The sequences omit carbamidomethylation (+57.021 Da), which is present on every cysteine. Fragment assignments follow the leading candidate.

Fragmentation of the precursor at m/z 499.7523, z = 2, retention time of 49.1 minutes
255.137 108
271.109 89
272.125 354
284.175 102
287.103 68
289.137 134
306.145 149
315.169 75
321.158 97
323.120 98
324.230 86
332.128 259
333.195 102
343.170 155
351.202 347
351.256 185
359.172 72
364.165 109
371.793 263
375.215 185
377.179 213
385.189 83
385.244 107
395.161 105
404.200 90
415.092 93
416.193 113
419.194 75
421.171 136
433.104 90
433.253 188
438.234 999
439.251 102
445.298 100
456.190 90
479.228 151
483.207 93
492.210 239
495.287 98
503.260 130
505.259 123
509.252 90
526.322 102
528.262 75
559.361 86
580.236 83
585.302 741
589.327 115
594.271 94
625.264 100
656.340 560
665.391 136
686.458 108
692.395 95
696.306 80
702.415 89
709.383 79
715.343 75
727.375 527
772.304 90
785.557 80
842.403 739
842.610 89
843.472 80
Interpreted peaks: 351.202 -> y3, 438.234 -> y4, 585.302 -> y5, 656.340 -> y6, 727.375 -> y7, 842.403 -> y8, 272.125 -> b3, 306.145 -> int. AFS, 377.179 -> int. AAFS
Rank 1: GVDAAFSFGK 99%
Mods: none
Calculated mass: 997.4869 Da
Precursor error: +3.2 ppm
Share of listed intensity explained: 43%
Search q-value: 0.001

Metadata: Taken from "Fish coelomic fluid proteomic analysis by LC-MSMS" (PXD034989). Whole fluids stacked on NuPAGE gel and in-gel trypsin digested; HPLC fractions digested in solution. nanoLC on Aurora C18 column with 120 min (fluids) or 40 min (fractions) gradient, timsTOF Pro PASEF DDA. Proteins were proteolysed with trypsin. The spectra were recorded on timsTOF Pro.